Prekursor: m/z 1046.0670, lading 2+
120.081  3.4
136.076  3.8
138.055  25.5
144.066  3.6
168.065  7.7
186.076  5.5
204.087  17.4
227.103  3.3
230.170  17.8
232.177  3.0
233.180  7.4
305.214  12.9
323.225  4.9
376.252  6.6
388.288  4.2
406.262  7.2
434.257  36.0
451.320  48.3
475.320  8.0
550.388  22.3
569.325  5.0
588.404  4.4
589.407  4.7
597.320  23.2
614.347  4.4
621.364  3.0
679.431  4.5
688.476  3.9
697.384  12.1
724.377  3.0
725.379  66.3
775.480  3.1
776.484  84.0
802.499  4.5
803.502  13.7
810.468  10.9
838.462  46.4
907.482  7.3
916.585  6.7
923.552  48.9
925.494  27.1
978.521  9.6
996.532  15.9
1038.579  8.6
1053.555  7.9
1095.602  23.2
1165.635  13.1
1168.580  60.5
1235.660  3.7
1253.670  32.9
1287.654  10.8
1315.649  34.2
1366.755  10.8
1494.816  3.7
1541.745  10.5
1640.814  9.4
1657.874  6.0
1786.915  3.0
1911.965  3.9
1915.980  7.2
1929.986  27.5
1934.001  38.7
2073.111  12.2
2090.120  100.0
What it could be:
  [TMTpro]-EYQISAGDFPEVK[TMTpro] (confidence 0.99)
PTMs: a TMTpro tag on the N-terminus and a TMTpro tag on K13; Chemical formula: C83[13C]14H149N17[15N]4O29; Calculated mass: 2090.1181 Da; Mass error: +0.6 ppm; Share of listed intensity explained: 66%; Bonds covered: 12 of 12; Protein: EH-domain containing 4 (Ehd4, Q8R3Z7); Location: 356-368; Observed mass: 2090.119 Da; Residues whose order the peaks leave open: none
Fragment ions: 120.081 imm. F | 136.076 imm. Y | 227.103 internal PE | 305.214 whole tag | 406.262 a1 | 434.257 b1 | 451.320 y1 | 550.388 y2 | 569.325 a2 | 597.320 b2 | 679.431 y3 | 697.384 a3 | 725.379 b3 | 776.484 y4 | 810.468 a4 | 838.462 b4 | 907.482 b5-H2O | 923.552 y5 | 925.494 b5 | 978.521 b6-H2O | 996.532 b6 | 1038.579 y6 | 1053.555 b7 | 1095.602 y7 | 1168.580 b8 | 1235.660 y9-H2O | 1253.670 y9 | 1287.654 a9 | 1315.649 b9 | 1366.755 y10 | 1494.816 y11 | 1541.745 b11 | 1640.814 b12 | 1657.874 y12

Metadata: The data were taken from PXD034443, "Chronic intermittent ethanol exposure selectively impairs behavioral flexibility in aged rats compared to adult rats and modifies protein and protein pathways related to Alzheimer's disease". The sample was obtained from Rattus norvegicus. The sample: material: hippocampus; time: young adult (8 weeks old at start); tmt mix: ethanol gavage and water gavage rats; fraction: 20. Proteolytic enzyme: trypsin. Instrument | Q Exactive HF.